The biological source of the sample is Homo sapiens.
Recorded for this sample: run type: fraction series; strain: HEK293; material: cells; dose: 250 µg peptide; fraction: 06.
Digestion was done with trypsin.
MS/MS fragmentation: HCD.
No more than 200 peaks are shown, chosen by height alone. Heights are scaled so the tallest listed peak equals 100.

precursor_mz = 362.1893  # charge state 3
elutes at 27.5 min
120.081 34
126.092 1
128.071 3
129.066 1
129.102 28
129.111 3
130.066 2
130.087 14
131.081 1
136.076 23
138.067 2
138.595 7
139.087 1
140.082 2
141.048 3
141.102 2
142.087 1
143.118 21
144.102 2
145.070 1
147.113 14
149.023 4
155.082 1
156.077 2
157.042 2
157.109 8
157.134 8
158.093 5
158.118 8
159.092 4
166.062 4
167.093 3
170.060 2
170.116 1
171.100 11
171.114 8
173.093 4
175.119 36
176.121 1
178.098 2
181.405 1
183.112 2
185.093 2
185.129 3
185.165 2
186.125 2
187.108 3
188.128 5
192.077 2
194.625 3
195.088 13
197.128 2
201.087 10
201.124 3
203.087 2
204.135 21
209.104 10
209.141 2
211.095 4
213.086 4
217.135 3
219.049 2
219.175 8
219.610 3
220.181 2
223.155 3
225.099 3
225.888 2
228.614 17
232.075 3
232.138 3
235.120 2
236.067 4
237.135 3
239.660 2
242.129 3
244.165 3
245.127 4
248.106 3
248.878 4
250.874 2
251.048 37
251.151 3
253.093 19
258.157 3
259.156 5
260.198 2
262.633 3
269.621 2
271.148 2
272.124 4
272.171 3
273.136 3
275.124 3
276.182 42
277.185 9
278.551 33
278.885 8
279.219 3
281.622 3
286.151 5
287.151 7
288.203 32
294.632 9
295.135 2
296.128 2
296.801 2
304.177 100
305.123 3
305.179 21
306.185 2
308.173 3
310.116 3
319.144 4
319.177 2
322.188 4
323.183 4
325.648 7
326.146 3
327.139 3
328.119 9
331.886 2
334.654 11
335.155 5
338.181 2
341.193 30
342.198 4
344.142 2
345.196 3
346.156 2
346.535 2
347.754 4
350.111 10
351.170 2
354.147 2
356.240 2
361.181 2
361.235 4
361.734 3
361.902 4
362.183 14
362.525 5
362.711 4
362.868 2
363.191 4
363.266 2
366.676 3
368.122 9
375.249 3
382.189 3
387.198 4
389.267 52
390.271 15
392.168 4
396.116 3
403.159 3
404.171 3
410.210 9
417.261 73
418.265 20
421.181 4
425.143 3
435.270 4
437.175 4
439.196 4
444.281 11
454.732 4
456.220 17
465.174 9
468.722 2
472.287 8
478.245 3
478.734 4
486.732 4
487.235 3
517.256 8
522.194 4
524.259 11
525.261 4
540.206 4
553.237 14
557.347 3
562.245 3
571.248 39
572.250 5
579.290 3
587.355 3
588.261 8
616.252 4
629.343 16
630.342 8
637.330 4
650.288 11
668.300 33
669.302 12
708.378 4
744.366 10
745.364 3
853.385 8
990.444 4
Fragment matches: 147.113 y1; 204.135 y2; 341.193 y3; 171.100 y3^2; 456.220 y4; 228.614 y4^2; 571.248 y5; 668.300 y6; 334.654 y6^2; 304.177 b2; 417.261 b3; 629.343 b5; 744.366 b6; 129.102 y1-H2O; 130.087 y1-NH3; 186.125 y2-H2O; 187.108 y2-NH3; 323.183 y3-H2O; 439.196 y4-NH3; 219.610 y4-H2O^2; 553.237 y5-H2O; 650.288 y6-H2O; 325.648 y6-H2O^2; 382.189 y7-H2O^2; 287.151 b2-NH3; 129.111 a1; 276.182 a2; 389.267 a3; 167.093 internal HG-CO; 185.093 internal PD-CO; 195.088 internal HG; 213.086 internal PD; 225.099 internal DH-CO; 253.093 internal DH; 310.116 internal DHG; 368.122 internal DDH; 425.143 internal DDHG; 465.174 internal PDDH; 522.194 internal PDDHG; 120.081 imm(F); 277.185 a2 isotope; 305.179 b2 isotope; 306.185 b2 2nd isotope; 335.155 y6^2 isotope; 342.198 y3 isotope; 390.271 a3 isotope; 418.265 b3 isotope; 572.250 y5 isotope; 630.342 b5 isotope; 669.302 y6 isotope; 745.364 b6 isotope
Likeliest peptide: RFLPDDHGK (confidence 0.99)
Mods: none
Precursor mass error: -0.1 ppm
Cleavages seen: 7 of 8
Species: Homo sapiens